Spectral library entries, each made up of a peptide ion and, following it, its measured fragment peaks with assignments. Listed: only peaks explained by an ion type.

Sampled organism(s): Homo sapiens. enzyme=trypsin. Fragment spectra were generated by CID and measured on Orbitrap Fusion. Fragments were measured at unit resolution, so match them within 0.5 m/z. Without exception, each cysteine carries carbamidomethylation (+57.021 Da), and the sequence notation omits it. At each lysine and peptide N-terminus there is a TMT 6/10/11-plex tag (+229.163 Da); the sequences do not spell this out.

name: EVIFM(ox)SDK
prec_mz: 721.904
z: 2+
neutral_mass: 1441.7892
Mz: [376.47, 377.48, 458.45, 473.55, 491.50, 571.53, 578.54, 700.58, 713.21]
int: [34, 6, 8, 15, 4, 15, 8, 100, 18]
annotation: ["y1", "y1 isotope", "b2", "y2-18", "y2", "b3", "y3", "b4-18", "precursor-18^2+"]
Certainty: strong, 95%